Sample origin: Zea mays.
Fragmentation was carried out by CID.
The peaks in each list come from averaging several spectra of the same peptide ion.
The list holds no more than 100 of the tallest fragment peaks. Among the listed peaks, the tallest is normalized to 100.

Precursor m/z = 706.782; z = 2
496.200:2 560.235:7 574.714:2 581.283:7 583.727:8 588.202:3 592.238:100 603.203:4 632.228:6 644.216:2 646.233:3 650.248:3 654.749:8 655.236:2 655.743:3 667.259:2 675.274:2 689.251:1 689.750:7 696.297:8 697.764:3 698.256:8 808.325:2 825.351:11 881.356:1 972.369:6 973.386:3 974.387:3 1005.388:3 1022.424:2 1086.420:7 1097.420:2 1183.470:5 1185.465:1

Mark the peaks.
581.283: y4, 696.297: y5 +D, 825.351: y6 +E, 972.369: y7 +M[Oxidation], 1086.420: y8 +N, 1183.470: y9 +P, 592.238: y9^2, 588.202: b5, 808.325: y6-17, 1022.424: y8-64, 560.235: y9-64^2, 583.727: y9-17^2, 697.764: prec-18^2, 698.256: prec-17^2, 603.203: int PNM[Oxidation]ED, 973.386: y7 13C, 974.387: y7 13C2

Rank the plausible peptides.
#1 DNPNM[Oxidation]EDC[Carbamidomethyl]VFR | firm

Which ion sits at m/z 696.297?
Ion y5 is the peak at m/z 696.297: the last 5 residues (DCVFR), charge 1+.

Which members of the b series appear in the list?
b5.

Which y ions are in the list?
y4, y5, y6, y7, y8 and y9.

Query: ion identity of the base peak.
The signal at m/z 592.238 corresponds to y9^2, namely the last 9 residues (PNMEDCVFR), charge 2+.